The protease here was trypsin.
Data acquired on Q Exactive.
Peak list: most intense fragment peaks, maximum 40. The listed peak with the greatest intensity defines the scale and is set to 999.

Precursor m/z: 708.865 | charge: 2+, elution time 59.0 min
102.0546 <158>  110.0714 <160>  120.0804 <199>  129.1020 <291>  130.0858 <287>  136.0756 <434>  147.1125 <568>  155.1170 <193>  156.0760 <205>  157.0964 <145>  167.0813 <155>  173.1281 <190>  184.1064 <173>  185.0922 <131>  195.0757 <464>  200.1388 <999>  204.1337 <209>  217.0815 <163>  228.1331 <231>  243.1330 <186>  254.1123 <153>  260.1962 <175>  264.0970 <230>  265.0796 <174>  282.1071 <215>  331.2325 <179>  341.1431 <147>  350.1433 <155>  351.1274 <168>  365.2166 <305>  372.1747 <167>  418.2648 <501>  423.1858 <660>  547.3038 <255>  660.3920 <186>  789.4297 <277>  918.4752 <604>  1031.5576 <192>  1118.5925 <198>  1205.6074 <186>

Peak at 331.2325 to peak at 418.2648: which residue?
The observed gap, 87.0323, agrees with the residue mass of serine (S), 87.0320.

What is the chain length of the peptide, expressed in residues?
13 residues long.

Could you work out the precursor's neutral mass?
By the relation M = (m/z − 1.00728) × 2, M is 1415.715 Da.

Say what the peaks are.
918.4752 (y8) | 147.1125 (y1) | 418.2648 (y4) | 195.0757 (b2-NH3) | 129.1020 (y1-H2O) | 130.0858 (y1-NH3) | 789.4297 (y7) | 547.3038 (y5) | 282.1071 (b3-NH3) | 1118.5925 (y10) | 1031.5576 (y9) | 243.1330 (internal-IE) | 660.3920 (y6) | 331.2325 (y3) | 260.1962 (y2) | 184.1064 (a2) | 372.1747 (internal-IEE) | 217.0815 (internal-ES) | 102.0546 (imm. E) | 167.0813 (internal-PS-H2O) | 157.0964 (internal-PS-CO) | 185.0922 (internal-PS)

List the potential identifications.
NPSSIEELESAIK (confident)

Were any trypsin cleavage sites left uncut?
There are none.